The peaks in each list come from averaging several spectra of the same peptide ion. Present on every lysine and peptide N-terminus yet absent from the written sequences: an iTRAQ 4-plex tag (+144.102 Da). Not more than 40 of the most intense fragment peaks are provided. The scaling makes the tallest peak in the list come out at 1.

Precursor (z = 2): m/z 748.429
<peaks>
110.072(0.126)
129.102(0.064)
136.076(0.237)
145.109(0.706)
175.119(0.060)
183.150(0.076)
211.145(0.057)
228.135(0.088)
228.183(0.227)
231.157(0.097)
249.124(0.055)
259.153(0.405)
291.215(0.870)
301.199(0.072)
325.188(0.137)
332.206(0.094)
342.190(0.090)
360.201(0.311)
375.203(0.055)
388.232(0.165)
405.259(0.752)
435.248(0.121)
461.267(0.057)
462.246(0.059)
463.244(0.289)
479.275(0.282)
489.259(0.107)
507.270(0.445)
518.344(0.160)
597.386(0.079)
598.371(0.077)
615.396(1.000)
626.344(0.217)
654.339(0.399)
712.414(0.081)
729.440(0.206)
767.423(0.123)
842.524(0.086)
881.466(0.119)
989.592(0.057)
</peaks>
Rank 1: NTFFLNPLNK
Assignment confidence: 99%
Chemical formula: C65[13C]6H110N16[15N]2O17 | Monoisotopic mass: 1494.8438 Da | Explained intensity: 85% | Cleavages seen: 9 of 9
Fragment matches: [(615.396, "y4"), (291.215, "y1"), (405.259, "y2"), (145.109, "tag ion"), (507.270, "b3"), (259.153, "b1"), (654.339, "b4"), (360.201, "b2"), (479.275, "a3"), (626.344, "a4"), (729.440, "y5"), (388.232, "y2-17"), (518.344, "y3"), (325.188, "internal-LNP"), (767.423, "b5"), (881.466, "b6"), (489.259, "b3-18"), (231.157, "a1"), (332.206, "a2"), (342.190, "b2-18"), (228.135, "internal-LN"), (842.524, "y6"), (712.414, "y5-17"), (597.386, "y4-18"), (598.371, "y4-17"), (183.150, "internal-PL-28"), (211.145, "internal-PL"), (989.592, "y7"), (249.124, "internal-TF"), (375.203, "internal-FLN")]

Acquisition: Organism(s): Plasmodium falciparum. Tandem mass spectra were obtained by HCD.